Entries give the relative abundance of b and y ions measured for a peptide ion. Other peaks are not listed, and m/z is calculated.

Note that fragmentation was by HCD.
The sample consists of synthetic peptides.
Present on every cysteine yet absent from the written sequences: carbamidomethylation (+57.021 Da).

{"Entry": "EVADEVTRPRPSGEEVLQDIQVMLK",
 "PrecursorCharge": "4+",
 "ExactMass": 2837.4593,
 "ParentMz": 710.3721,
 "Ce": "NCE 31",
 "masses": [147.113, 229.118, 260.197, 300.155, 366.228, 385.204, 391.237, 415.182, 423.741, 487.771, 490.306, 499.251, 544.313, 584.623, 618.364, 622.318, 669.344, 697.855, 703.347, 731.448, 744.341, 762.376, 808.769, 816.750, 826.897, 846.475, 847.111, 860.431, 870.790, 876.432, 903.813, 932.974, 970.019, 974.534, 997.003, 997.495, 1054.516, 1087.618, 1111.058, 1175.088, 1186.686, 1290.142],
 "heights": [0.12, 0.07, 0.11, 0.01, 0.02, 0.01, 0.19, 0.01, 0.01, 0.03, 0.14, 0.01, 0.01, 0.01, 0.16, 0.01, 0.01, 0.01, 0.01, 0.09, 0.01, 0.05, 0.01, 0.01, 1.00, 0.33, 0.01, 0.03, 0.05, 0.77, 0.01, 0.26, 0.01, 0.29, 0.07, 0.06, 0.16, 0.05, 0.01, 0.02, 0.01, 0.01],
 "label": ["y1+", "b2+", "y2+", "b3+", "y6++", "b10+++", "y3+", "b4+", "y7++", "y8++", "y4+", "b9++", "y9++", "b16+++", "y5+", "b17+++", "b12++", "b13++", "b19+++", "y6+", "b7+", "b14++", "y21+++", "b22+++", "b15++", "y7+", "y22+++", "b23+++", "y23+++", "b16++", "y24+++", "b17++", "y17++", "y8+", "b18++", "b9+", "b19++", "y9+", "b20++", "b21++", "y10+", "b23++"]}

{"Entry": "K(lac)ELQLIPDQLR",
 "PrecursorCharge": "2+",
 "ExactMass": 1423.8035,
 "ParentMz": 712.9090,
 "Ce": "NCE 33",
 "masses": [175.119, 288.203, 314.674, 330.166, 371.216, 399.242, 416.262, 443.250, 531.289, 571.309, 628.341, 684.393, 741.425, 797.477, 854.509, 982.568, 1095.652, 1224.695],
 "heights": [0.08, 0.03, 0.01, 0.40, 0.01, 0.01, 0.22, 0.27, 0.03, 0.11, 1.00, 0.09, 0.38, 0.02, 0.43, 0.29, 0.44, 0.11],
 "label": ["y1+", "y2+", "y5++", "b2+", "y6++", "b6++", "y3+", "b3+", "y4+", "b4+", "y5+", "b5+", "y6+", "b6+", "y7+", "y8+", "y9+", "y10+"]}

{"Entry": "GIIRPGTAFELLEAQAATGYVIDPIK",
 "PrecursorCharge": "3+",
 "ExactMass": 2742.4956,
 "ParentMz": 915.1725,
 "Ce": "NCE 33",
 "masses": [147.113, 171.113, 260.197, 357.250, 383.732, 440.298, 457.266, 472.277, 521.788, 578.330, 585.361, 634.872, 684.429, 695.420, 699.393, 734.912, 766.457, 834.459, 847.492, 904.514, 913.525, 1005.562, 1030.544, 1042.568, 1076.599, 1147.636, 1155.652, 1268.736, 1275.694, 1346.731, 1397.779, 1468.816, 1475.774, 1596.874],
 "heights": [0.23, 0.06, 0.06, 0.98, 0.03, 0.21, 0.09, 0.43, 0.42, 0.45, 0.22, 0.22, 0.15, 0.05, 0.19, 0.07, 0.20, 0.19, 0.18, 0.48, 0.23, 0.47, 0.07, 1.00, 0.66, 0.53, 0.78, 0.32, 0.19, 0.20, 0.35, 0.18, 0.11, 0.07],
 "label": ["y1+", "b2+", "y2+", "y3+", "b8++", "b4+", "b9++", "y4+", "b10++", "b11++", "y5+", "b12++", "y6+", "b7+", "b13++", "b14++", "b8+", "b16++", "y7+", "y8+", "b9+", "y9+", "b20++", "b10+", "y10+", "y11+", "b11+", "b12+", "y12+", "y13+", "b13+", "b14+", "y14+", "b15+"]}

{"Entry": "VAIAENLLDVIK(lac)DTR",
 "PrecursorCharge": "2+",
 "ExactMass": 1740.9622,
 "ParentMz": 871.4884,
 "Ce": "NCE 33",
 "masses": [171.113, 175.119, 276.167, 284.197, 355.234, 391.194, 484.277, 516.290, 591.310, 598.320, 694.375, 704.394, 711.404, 803.462, 918.489, 1031.573, 1144.657, 1258.700, 1387.743, 1458.780, 1571.864],
 "heights": [0.27, 0.17, 0.58, 0.24, 0.16, 0.11, 0.04, 0.03, 0.29, 0.08, 0.04, 0.26, 0.11, 0.36, 0.66, 1.00, 0.28, 0.50, 0.44, 0.44, 0.09],
 "label": ["b2+", "y1+", "y2+", "b3+", "b4+", "y3+", "b5+", "y8++", "y4+", "b6+", "y11++", "y5+", "b7+", "y6+", "y7+", "y8+", "y9+", "y10+", "y11+", "y12+", "y13+"]}

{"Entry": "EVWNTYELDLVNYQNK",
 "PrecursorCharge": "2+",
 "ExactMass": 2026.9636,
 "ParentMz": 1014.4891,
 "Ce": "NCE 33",
 "masses": [147.113, 229.118, 261.156, 389.214, 415.198, 529.241, 552.278, 630.288, 666.321, 765.389, 793.352, 878.473, 922.394, 993.500, 1106.584, 1235.627, 1398.690, 1499.738, 1613.781, 1799.860],
 "heights": [0.10, 0.27, 0.37, 0.26, 0.11, 0.08, 0.45, 0.12, 1.00, 0.40, 0.02, 0.34, 0.06, 0.48, 0.41, 0.47, 0.37, 0.24, 0.13, 0.03],
 "label": ["y1+", "b2+", "y2+", "y3+", "b3+", "b4+", "y4+", "b5+", "y5+", "y6+", "b6+", "y7+", "b7+", "y8+", "y9+", "y10+", "y11+", "y12+", "y13+", "y14+"]}

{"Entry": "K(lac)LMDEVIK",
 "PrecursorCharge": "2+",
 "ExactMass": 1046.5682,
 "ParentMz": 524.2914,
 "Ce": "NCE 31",
 "masses": [147.113, 260.197, 302.171, 314.207, 359.265, 367.691, 445.248, 451.239, 488.308, 560.275, 603.335, 689.317, 734.375, 788.386, 847.459],
 "heights": [0.60, 0.25, 0.01, 0.25, 0.09, 0.01, 0.07, 0.01, 0.13, 0.05, 0.20, 0.12, 1.00, 0.06, 0.48],
 "label": ["y1+", "y2+", "y5++", "b2+", "y3+", "y6++", "b3+", "b7++", "y4+", "b4+", "y5+", "b5+", "y6+", "b6+", "y7+"]}